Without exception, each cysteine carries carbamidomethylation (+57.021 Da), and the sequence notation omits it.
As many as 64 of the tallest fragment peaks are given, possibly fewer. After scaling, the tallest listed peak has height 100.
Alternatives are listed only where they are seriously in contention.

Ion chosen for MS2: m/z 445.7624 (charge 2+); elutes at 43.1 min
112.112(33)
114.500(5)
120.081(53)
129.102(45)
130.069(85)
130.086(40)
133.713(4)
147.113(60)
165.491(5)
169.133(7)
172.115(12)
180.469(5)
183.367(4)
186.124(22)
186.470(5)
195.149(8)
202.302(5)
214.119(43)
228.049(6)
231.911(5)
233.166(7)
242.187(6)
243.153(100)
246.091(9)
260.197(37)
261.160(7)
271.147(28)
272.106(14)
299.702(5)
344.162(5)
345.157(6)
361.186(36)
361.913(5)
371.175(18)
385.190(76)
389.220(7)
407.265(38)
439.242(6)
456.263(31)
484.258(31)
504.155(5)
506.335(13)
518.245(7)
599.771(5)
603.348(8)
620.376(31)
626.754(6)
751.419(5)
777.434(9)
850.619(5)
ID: [+26.0157]-LMNVFLK (0.90)
Modified residues: an acetaldehyde adduct on the N-terminus; Mass error: +0.8 ppm; Cleavages seen: 6 of 6; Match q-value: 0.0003; Measured neutral mass: 889.510 Da; Order not fixed by the main ion series: none
Marked peaks: [(112.11, "a1+"), (120.08, "Imm-F"), (129.10, "y1-H2O+"), (130.09, "y1-NH3+"), (147.11, "y1+"), (186.12, "internal NV-CO"), (214.12, "internal NV"), (233.17, "internal FL-CO"), (242.19, "y2-H2O+"), (243.15, "a2+"), (246.09, "internal MN"), (260.20, "y2+"), (261.16, "internal FL"), (271.15, "b2+"), (345.16, "internal MNV"), (361.19, "internal NVF"), (385.19, "b3+"), (407.27, "y3+"), (456.26, "a4+"), (484.26, "b4+"), (506.34, "y4+"), (603.35, "y5-NH3+"), (620.38, "y5+"), (751.42, "y6+")]

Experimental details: The sample under study is from Homo sapiens. Sample conditions: strain: TC-71; material: extracellular vesicles from cell culture medium; health: Ewing sarcoma; medium: IMDM with 10% vesicle-depleted fetal bovine serum; time: 24 h conditioning; extract: RIPA lysate, tryptic digest. Digestion was done with trypsin. Instrument = Q Exactive.